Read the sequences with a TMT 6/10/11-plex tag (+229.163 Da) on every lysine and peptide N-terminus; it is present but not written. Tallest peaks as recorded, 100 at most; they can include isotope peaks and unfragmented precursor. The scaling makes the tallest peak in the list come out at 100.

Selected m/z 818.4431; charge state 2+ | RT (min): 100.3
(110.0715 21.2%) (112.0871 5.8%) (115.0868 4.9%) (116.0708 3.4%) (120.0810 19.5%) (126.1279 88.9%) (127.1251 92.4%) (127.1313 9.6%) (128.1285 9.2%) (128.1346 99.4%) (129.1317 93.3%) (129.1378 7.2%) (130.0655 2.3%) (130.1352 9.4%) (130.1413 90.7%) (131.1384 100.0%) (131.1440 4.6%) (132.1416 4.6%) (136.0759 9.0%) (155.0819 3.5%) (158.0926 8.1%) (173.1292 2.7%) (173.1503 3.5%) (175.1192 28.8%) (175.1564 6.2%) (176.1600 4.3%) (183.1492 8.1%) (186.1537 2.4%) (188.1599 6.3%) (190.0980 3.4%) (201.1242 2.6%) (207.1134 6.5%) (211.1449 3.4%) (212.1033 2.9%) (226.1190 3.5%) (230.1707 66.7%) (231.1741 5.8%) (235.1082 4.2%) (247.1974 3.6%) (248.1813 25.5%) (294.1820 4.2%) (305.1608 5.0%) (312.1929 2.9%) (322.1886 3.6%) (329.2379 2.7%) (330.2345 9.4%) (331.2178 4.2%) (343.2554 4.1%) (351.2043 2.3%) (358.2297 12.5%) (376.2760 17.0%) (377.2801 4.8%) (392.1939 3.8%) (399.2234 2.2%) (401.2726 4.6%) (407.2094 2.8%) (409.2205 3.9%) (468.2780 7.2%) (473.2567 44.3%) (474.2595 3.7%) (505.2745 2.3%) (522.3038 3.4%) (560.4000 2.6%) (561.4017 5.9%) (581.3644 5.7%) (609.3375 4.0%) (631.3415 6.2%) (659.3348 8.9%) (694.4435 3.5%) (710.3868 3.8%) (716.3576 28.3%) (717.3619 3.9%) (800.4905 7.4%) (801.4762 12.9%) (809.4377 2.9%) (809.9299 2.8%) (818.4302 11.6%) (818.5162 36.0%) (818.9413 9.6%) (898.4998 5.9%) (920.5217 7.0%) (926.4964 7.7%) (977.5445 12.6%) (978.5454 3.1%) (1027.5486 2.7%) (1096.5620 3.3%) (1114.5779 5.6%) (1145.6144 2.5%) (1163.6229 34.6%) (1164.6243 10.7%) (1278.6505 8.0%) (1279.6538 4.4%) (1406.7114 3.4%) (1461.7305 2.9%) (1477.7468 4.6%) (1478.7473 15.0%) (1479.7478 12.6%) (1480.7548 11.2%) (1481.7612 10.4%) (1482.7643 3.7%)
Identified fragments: 112.0871 is imm. R-NH3, 120.0810 is imm. F, 126.1279 is reporter, 127.1251 is reporter, 127.1313 is reporter, 128.1285 is reporter, 128.1346 is reporter, 129.1317 is reporter, 129.1378 is reporter, 130.1352 is reporter, 130.1413 is reporter, 131.1384 is reporter, 131.1440 is reporter, 132.1416 is reporter+i, 155.0819 is int GP, 158.0926 is y1-NH3, 173.1292 is int SI-CO, 175.1192 is y1, 183.1492 is int PI-CO, 201.1242 is int SI, 207.1134 is int SF-CO, 211.1449 is int PI, 230.1707 is tag ion, 231.1741 is tag ion+i, 235.1082 is int SF, 294.1820 is int PIT-H2O, 305.1608 is y2-NH3, 312.1929 is int PIT, 322.1886 is y2, 330.2345 is a1, 358.2297 is b1, 392.1939 is y3-NH3, 399.2234 is int PITS, 409.2205 is y3, 473.2567 is b2, 474.2595 is b2+i, 505.2745 is y4-NH3, 522.3038 is y4, 609.3375 is y5, 631.3415 is a3, 659.3348 is b3, 710.3868 is y6, 716.3576 is b4, 717.3619 is b4+i, 809.4377 is prec-H2O^2, 898.4998 is a6, 920.5217 is y8, 926.4964 is b6, 977.5445 is y9, 978.5454 is y9+i, 1027.5486 is b7, 1096.5620 is b8-H2O, 1114.5779 is b8, 1145.6144 is y10-H2O, 1163.6229 is y10, 1164.6243 is y10+i, 1278.6505 is y11, 1279.6538 is y11+i
Assignment: QDWGPITSISFR (0.99)
Calculated monoisotopic mass: 1634.8619 Da
Mass error: +5.9 ppm
Matched intensity: 77%
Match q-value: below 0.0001
Protein match: WD repeat-containing protein 36 (WDR36, Q8NI36)
Observed mass: 1634.872 Da
Residues the ladder does not order: P5-I6

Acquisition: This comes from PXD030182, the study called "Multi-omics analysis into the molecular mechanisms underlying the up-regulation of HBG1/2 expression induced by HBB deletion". Material from Homo sapiens was analysed. Digestion: trypsin. Setup: LTQ Orbitrap, HCD.